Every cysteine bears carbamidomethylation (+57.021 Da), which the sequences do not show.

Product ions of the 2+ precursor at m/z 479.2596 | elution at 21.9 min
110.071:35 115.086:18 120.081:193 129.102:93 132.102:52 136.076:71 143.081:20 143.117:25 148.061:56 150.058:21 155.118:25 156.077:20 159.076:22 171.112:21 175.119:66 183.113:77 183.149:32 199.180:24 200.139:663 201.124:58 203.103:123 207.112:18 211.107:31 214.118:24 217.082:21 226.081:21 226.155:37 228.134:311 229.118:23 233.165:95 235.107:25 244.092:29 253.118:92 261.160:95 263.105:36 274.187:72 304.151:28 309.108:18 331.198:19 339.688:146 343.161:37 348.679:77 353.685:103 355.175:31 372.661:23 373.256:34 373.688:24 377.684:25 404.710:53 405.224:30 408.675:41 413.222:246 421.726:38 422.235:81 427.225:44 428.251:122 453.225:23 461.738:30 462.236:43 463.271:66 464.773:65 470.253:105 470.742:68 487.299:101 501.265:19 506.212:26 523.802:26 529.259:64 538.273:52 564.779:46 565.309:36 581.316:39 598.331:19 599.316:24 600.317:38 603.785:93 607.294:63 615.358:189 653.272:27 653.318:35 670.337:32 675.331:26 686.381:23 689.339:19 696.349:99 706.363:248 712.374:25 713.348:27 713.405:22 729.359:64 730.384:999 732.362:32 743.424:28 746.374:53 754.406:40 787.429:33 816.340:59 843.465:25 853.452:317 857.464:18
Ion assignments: 175.119: y(1)+, 274.187: y(2)+, 373.256: y(3)+, 487.299: y(4)+, 615.358: y(5)+, 730.384: y(6)+, 843.465: y(7)+, 422.235: y(7)++, 228.134: b(2)+, 343.161: b(3)+, 598.331: y(5)-NH3+, 712.374: y(6)-H2O+, 211.107: b(2)-NH3+, 200.139: a(2)+, 470.253: p-H2O++, 470.742: p-NH3++
Plausible peptides:
  NLDQNVVR, confident, 99%
Modifications: none; Elemental formula: C39H68N14O14; Monoisotopic mass: 956.5039 Da; Precursor mass error: +0.7 ppm; Bonds covered: 7 of 7

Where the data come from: Sample conditions: run type: standard. These are HCD spectra. Origin: chemical peptide synthesis.